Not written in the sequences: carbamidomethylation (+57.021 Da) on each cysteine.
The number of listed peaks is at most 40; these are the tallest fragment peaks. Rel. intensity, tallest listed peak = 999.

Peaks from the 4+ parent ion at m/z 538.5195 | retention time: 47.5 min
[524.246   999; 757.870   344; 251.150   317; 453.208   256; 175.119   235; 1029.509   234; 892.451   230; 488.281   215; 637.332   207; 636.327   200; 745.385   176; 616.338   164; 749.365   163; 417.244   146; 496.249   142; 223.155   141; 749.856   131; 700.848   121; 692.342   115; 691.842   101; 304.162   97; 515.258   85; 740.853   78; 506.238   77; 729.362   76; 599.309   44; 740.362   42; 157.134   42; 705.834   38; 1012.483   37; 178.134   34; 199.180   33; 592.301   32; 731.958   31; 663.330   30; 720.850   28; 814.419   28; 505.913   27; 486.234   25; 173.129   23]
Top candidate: HLSDAINEK[GG]HFEQAIER
How sure: firm, 99%
Formula: C92H143N29O31 | Monoisotopic mass: 2150.0505 Da | Error: -0.7 ppm | Share of listed intensity explained: 85% | Measured neutral mass: 2150.049 Da | Order taken from the database: H1-L2, S3-D4
Interpreted peaks: 175.119 [y1], 223.155 [a2], 251.150 [b2], 304.162 [y2], 417.244 [y3], 453.208 [b4], 488.281 [y4], 496.249 [a5], 506.238 [b5-H2O], 515.258 [y8++], 524.246 [b5], 599.309 [y5-NH3], 616.338 [y5], 636.327 [y9++], 637.332 [b6], 691.842 [y10-H2O++], 692.342 [y10-NH3++], 700.848 [y10++], 745.385 [y6], 757.870 [y11++], 814.419 [y12++], 892.451 [y7], 1012.483 [y8-NH3], 1029.509 [y8]

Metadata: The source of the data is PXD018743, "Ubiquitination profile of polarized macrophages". The sample is from Mus musculus. Sample conditions: material: macrophages; treatment: lipopolysaccharide; extract: K-ε-GG ubiquitin remnant peptide enrichment. The digesting enzyme was trypsin. MS2 spectra: HCD, acquired on Q Exactive.